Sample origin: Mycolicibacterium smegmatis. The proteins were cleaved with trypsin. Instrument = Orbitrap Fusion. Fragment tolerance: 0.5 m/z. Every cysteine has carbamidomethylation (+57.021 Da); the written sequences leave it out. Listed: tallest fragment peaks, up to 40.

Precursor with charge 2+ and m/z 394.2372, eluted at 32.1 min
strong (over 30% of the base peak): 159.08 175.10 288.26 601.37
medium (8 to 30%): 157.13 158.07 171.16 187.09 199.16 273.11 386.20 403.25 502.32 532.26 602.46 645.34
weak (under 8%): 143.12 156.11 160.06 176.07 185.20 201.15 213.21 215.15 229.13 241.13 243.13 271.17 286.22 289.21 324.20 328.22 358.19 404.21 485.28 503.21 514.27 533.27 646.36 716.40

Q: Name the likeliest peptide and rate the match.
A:
1. SVVVLDR: 98%

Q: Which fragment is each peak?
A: 157.13: y1-H2O | 159.08: a2 | 175.10: y1 | 187.09: b2 | 273.11: y2-NH3 | 286.22: b3 | 403.25: y3 | 404.21: y3 13C | 485.28: y4-NH3 | 502.32: y4 | 503.21: y4 13C | 601.37: y5 | 602.46: y5 13C

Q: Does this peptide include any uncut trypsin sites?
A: No.

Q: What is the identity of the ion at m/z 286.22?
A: That's b3 at m/z 286.22, in other words the first 3 residues (SVV), charge 1+.